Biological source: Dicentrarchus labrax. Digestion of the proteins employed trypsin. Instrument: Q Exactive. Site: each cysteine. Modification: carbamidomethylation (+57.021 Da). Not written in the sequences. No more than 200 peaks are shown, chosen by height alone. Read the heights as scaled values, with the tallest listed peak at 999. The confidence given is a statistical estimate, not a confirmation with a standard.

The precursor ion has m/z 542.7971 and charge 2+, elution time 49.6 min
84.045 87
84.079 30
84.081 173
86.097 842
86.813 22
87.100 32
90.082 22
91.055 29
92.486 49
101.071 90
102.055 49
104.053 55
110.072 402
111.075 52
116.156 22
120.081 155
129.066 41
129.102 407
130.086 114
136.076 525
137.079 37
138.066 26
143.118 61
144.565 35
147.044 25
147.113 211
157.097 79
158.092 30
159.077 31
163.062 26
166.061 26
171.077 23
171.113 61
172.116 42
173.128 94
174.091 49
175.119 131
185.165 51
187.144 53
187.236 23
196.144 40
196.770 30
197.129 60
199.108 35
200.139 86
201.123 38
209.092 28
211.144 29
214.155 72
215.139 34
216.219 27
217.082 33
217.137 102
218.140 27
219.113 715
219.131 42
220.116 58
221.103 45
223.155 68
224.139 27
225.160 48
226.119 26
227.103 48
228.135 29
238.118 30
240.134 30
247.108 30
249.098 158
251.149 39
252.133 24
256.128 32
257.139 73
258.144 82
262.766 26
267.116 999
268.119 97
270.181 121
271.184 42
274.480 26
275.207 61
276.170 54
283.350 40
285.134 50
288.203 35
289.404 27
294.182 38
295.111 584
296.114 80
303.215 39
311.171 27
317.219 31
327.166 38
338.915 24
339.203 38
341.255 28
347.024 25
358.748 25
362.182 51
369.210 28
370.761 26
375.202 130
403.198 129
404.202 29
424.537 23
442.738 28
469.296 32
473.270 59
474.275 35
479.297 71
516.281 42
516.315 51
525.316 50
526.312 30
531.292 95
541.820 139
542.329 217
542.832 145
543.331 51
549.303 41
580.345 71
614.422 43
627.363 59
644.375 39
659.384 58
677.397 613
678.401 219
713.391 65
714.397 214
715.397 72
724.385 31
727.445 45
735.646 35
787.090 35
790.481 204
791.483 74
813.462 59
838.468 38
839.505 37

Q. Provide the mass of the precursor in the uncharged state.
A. 1083.580 Da, the result of (m/z minus 1.00728) times 2.

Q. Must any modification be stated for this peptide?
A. No, nothing to report.

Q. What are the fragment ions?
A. 147.113 (y1), 275.207 (y2), 479.297 (y4), 580.345 (y5), 677.397 (y6), 339.203 (y6++), 790.481 (y7), 295.111 (b2), 129.102 (y1-H2O), 130.086 (y1-NH3), 659.384 (y6-H2O), 267.116 (a2), 159.077 (internal-TG), 171.113 (internal-PT-CO), 199.108 (internal-PT), 211.144 (internal-LP), 238.118 (internal-PTG-H2O), 256.128 (internal-PTG), 276.170 (internal-FK), 369.210 (internal-LPTG), 403.198 (internal-PTGF), 531.292 (internal-PTGFK), 84.081 (imm(K-NH3)), 86.097 (imm(L/I)), 104.053 (imm(M)), 120.081 (imm(F)), 136.076 (imm(Y)), 87.100 (imm(L/I) isotope), 137.079 (imm(Y) isotope), 268.119 (a2 isotope), 296.114 (b2 isotope), 404.202 (internal-PTGF isotope), 678.401 (y6 isotope), 791.483 (y7 isotope)

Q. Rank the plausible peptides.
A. YMLPTGFKK 0.99